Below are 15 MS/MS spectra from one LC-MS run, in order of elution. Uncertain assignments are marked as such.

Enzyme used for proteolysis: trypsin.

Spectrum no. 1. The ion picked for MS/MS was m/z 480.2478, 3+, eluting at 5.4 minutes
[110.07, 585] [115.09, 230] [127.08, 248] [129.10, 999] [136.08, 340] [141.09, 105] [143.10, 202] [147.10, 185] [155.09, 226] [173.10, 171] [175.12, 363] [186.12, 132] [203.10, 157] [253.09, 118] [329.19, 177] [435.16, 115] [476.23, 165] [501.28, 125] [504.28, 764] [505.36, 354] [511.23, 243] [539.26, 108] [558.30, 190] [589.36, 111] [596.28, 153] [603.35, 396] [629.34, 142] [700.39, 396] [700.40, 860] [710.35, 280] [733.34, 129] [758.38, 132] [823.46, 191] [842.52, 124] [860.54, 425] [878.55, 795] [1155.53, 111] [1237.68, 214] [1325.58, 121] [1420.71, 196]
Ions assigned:
175.12	y1 +R
504.28	y4 +SLE
603.35	y5 +V
700.40	y6 +P
435.16	b4-H2O
110.07	immonium H
Best candidate: EAHDTGKPVSLER [strong]

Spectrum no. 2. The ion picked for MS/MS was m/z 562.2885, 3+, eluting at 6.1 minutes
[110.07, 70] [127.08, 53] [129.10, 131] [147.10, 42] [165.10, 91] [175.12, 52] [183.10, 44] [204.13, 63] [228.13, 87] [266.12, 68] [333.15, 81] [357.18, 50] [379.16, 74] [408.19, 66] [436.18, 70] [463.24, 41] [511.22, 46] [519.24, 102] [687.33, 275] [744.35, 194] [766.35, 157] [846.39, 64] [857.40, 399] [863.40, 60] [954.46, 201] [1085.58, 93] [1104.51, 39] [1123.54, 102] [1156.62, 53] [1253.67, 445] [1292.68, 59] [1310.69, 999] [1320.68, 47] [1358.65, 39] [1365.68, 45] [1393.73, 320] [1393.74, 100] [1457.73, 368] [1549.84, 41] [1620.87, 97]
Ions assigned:
175.12	y1 +R
1085.58	y12
1156.62	y13 +A
1253.67	y14 +P
1310.69	y15 +G
1457.73	y16 +M(+15.99)
228.13	b3 +AGV
1292.68	y15-H2O
1393.73	y16-CH4SO
Best candidate: AGVM(+15.99)GPAGSRGATGPAGVR [strong]

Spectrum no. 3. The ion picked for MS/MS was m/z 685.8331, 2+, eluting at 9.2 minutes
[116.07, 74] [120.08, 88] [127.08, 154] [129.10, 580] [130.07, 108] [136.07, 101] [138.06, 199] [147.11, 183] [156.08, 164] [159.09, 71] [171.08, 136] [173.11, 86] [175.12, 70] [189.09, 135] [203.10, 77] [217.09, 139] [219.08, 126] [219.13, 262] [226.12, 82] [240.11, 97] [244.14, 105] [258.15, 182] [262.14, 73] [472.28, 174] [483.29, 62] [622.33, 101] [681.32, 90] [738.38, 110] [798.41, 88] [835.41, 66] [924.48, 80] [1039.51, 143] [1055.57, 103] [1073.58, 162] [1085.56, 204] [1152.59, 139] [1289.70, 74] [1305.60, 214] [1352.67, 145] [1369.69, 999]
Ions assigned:
262.14	y2 +DK
472.28	y4 +PL
738.38	y6 +HE
924.48	y8 +SV
1039.51	y9 +D
1152.59	y10 +L
219.08	b2 +AM(+15.99)
Best candidate: AM(+15.99)LDSVHEPLDK [strong]

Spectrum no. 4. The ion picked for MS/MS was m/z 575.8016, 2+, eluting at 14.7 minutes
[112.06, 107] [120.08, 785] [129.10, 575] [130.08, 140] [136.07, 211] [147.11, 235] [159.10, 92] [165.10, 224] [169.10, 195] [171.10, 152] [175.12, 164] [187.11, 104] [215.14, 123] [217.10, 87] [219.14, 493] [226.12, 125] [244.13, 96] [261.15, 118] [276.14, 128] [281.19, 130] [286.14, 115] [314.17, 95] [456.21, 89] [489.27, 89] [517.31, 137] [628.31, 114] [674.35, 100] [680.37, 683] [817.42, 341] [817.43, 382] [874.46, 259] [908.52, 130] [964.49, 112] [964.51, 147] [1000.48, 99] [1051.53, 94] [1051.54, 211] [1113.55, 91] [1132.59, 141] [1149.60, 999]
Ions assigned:
175.12	y1 +R
517.31	y4 +QIT
680.37	y5 +Y
817.43	y6 +H
964.49	y7 +F
1051.53	y8 +S
187.11	b2 +VS
120.08	immonium F
136.07	immonium Y
Best candidate: VSFHYQITR [very strong]

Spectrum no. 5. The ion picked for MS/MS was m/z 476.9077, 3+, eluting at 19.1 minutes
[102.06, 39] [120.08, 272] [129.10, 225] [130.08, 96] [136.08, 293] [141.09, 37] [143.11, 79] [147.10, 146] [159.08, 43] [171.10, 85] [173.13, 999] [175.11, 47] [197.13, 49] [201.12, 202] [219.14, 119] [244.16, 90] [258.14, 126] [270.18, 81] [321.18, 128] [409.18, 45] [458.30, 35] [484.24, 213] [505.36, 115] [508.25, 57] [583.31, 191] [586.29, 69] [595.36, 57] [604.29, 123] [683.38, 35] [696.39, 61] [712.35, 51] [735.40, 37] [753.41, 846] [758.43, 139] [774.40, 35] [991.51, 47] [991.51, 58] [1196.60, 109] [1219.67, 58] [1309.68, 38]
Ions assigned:
604.29	y6
774.40	y8 +GL
409.18	b4
508.25	b5 +V
712.35	b7 +FG
586.29	y6-H2O
102.06	a1
120.08	immonium F
Best candidate: EHAAVFGLSADSPK [strong]

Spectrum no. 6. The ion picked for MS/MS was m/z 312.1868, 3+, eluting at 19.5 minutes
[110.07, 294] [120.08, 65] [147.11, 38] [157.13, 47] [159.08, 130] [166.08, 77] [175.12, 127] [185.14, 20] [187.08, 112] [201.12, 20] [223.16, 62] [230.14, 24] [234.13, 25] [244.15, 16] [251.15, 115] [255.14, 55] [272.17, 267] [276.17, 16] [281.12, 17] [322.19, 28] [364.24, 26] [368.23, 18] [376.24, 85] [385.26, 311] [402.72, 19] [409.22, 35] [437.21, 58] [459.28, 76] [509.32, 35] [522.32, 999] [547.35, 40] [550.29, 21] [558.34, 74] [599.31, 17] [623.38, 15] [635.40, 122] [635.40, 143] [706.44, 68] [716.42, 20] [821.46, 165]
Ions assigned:
175.12	y1 +R
272.17	y2 +P
385.26	y3 +L
522.32	y4 +H
635.40	y5 +L
706.44	y6 +A
821.46	y7 +D
550.29	b5
255.14	y2-NH3
368.23	y3-NH3
402.72	y7-NH3²⁺
201.12	a2
223.16	int LH-CO
251.15	int LH
322.19	int ALH
364.24	int LHL
437.21	int DALH
110.07	immonium H
Best candidate: IDALHLPR [very strong]

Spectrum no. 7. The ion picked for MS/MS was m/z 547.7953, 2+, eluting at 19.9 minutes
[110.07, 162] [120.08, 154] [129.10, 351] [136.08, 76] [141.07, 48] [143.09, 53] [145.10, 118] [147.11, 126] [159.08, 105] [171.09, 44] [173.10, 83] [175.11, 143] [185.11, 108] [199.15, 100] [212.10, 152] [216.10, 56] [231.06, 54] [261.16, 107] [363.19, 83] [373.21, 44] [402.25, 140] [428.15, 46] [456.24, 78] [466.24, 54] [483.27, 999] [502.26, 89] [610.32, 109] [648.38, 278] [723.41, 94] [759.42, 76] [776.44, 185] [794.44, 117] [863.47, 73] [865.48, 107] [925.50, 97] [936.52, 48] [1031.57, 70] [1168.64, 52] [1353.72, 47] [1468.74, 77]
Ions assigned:
261.16	y2 +NK
610.32	y5 +FTT
723.41	y6 +L
794.44	y7 +A
865.48	y8 +A
936.52	y9 +A
776.44	y7-H2O
212.10	b3-H2O
120.08	immonium F
Best candidate: ASAAALFTTNK [very strong]

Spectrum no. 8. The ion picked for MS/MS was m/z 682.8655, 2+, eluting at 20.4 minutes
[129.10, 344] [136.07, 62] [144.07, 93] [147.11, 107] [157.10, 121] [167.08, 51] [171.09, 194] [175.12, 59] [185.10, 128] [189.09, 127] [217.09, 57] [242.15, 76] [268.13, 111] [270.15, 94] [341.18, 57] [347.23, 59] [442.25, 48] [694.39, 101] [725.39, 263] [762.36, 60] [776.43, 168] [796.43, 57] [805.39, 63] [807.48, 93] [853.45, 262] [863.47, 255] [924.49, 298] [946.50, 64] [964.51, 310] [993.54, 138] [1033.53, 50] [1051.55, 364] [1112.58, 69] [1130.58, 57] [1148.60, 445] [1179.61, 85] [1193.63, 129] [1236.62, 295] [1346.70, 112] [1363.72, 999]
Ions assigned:
175.12	y1 +R
694.39	y6
807.48	y7 +I
993.54	y9 +GE
1179.61	y11 +GE
1236.62	y12 +G
Best candidate: KGGEGEISVFVSR [strong]
Further peaks fit a co-eluting peptide: DTPSTSGMQLTVK, charge 2, m/z 682.84; its peaks: y3 347.23, y7 776.43, y8 863.47, y9 964.51, y10 1051.55, y11 1148.60

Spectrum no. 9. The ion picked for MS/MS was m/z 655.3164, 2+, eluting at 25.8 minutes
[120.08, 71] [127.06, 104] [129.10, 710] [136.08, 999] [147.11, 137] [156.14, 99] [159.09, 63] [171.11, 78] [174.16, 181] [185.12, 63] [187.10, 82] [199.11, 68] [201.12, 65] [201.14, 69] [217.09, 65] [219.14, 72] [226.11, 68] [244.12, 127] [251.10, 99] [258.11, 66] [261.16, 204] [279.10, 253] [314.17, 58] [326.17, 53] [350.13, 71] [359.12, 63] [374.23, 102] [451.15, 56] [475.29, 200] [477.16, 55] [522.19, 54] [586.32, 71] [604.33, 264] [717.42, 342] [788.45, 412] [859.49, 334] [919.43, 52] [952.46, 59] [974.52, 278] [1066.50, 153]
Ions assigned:
261.16	y2 +NK
475.29	y4 +TL
604.33	y5 +E
717.42	y6 +I
788.45	y7 +A
859.49	y8 +A
974.52	y9 +D
451.15	b4
129.10	y1-H2O
586.32	y5-H2O
251.10	int DY-CO
279.10	int DY
350.13	int YDA
136.08	immonium Y
Best candidate: GDYDAAIETLNK [very strong]

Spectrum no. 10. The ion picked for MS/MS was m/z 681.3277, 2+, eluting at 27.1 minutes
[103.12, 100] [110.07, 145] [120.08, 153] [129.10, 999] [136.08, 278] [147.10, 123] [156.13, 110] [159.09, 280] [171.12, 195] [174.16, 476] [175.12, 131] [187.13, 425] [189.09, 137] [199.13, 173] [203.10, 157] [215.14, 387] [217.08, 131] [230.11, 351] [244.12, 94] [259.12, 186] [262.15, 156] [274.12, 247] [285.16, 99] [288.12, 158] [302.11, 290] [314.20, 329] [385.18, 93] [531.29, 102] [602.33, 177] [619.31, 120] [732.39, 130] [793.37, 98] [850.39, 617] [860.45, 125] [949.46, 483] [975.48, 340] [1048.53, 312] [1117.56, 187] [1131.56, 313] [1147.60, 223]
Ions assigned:
175.12	y1 +R
619.31	y5
732.39	y6 +L
860.45	y7 +Q
975.48	y8 +D
1131.56	y10 +GV
288.12	b3 +TEG
203.10	a2
Best candidate: TEGVDQLESLDR [very strong]
Further peaks fit a co-eluting peptide: TIVVVGTVTDDSR, charge 2, m/z 681.37; its peaks: b2 215.14, y2 262.15, y7 793.37, y8 850.39, y9 949.46, y10 1048.53, y11 1147.60

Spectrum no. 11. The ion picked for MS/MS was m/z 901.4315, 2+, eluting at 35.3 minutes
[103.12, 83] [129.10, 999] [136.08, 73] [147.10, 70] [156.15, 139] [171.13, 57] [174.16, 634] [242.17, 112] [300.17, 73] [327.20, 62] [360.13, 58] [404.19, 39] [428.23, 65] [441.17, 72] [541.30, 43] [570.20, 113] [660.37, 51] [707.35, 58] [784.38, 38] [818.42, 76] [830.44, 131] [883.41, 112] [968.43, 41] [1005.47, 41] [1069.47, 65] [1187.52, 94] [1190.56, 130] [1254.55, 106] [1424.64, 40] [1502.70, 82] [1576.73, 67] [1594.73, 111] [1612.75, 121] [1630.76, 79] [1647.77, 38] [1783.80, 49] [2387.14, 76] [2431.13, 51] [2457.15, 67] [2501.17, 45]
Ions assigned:
404.19	y3 +NDR
707.35	y6 +GFV
968.43	y8 +NM(+15.99)
1069.47	y9 +T
1254.55	y11 +GQ
1424.64	y13 +GL
1005.47	y9-CH4SO
1190.56	y11-CH4SO
136.08	immonium Y
Best candidate: YTIGLGQTNM(+15.99)GFVNDR [strong]

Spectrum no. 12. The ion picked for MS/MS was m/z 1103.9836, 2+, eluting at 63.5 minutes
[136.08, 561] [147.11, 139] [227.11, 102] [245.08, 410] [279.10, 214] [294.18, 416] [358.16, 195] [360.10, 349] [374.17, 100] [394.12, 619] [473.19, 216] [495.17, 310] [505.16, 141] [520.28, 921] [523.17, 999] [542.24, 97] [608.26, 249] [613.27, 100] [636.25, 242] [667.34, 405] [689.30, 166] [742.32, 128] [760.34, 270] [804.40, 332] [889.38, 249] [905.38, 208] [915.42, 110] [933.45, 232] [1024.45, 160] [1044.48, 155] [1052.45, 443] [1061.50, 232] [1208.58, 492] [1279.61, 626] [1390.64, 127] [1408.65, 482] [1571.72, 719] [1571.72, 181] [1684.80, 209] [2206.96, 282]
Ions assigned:
147.11	y1 +K
294.18	y2 +F
520.28	y4 +PE
667.34	y5 +F
804.40	y6 +H
933.45	y7 +E
1061.50	y8 +Q
1208.58	y9 +F
1279.61	y10 +A
1408.65	y11 +E
1571.72	y12 +Y
1684.80	y13 +I
279.10	b2 +YD
394.12	b3 +D
523.17	b4 +E
636.25	b5 +I
1044.48	y8-NH3
1390.64	y11-H2O
505.16	b4-H2O
495.17	a4
608.26	a5
2206.96	precursor
245.08	int DE
358.16	int DEI
360.10	int DDE
374.17	int FPE
473.19	int DDEI
542.24	int FQEH
136.08	immonium Y
Best candidate: YDDEIYEAFQEHFPEFK [very strong]

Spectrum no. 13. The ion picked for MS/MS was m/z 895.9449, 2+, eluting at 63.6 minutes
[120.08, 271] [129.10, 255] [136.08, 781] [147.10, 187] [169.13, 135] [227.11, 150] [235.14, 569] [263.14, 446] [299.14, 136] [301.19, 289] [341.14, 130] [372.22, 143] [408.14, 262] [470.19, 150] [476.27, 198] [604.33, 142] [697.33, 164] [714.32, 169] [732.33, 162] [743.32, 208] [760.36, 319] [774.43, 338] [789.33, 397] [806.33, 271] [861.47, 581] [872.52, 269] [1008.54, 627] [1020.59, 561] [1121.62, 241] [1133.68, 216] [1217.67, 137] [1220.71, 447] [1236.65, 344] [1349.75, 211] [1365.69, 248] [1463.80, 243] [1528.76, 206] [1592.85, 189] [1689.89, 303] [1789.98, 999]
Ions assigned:
476.27	y4
604.33	y5 +Q
774.43	y7 +GL
861.47	y8 +S
1008.54	y9 +F
1121.62	y10 +L
1236.65	y11 +D
1365.69	y12 +E
1528.76	y13 +Y
263.14	b2 +VY
129.10	y1-H2O
235.14	a2
120.08	immonium F
136.08	immonium Y
Best candidate: VYYEDLFSGLQLESK [very strong]

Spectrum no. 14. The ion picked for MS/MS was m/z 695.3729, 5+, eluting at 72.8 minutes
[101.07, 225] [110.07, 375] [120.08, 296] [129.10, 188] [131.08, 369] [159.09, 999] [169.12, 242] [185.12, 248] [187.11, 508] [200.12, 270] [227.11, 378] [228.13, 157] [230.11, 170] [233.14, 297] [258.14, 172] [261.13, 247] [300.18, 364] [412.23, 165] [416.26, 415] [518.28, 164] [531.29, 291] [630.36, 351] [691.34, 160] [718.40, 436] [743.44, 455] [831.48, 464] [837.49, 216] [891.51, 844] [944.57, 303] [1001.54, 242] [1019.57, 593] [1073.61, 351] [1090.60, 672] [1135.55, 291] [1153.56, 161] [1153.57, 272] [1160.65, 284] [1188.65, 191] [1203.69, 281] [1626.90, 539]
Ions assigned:
412.23	y3 +HQK
837.49	y7
1073.61	y9 +HV
1188.65	y10 +D
1626.90	y14
1160.65	y21²⁺
1153.57	b10
258.14	y2-NH3
1135.55	b10-H2O
691.34	int PEIVDH
101.07	immonium Q
110.07	immonium H
Best candidate: M(+15.99)LAQLIEHNSPVVQGNVPEIVDHVIQALHQK [weak]

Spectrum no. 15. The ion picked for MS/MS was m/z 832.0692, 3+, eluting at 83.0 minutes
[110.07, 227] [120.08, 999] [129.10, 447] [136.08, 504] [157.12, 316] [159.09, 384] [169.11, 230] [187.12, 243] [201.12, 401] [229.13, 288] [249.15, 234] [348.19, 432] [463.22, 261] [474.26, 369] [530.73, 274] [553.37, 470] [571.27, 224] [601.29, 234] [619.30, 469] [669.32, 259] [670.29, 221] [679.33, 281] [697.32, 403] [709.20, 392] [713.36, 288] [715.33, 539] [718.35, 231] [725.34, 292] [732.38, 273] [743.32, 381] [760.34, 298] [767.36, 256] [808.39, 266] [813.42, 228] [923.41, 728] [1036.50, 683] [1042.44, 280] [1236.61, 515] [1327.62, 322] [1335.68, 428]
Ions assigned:
808.39	y6
923.41	y7 +D
1036.50	y8 +L
1236.61	y10 +SI
1335.68	y11 +V
530.73	b9²⁺
1042.44	b9-H2O
571.27	b10-H2O²⁺
1327.62	b12-H2O
Best candidate: ERDEEATQTVVSILDEVEEFR [strong]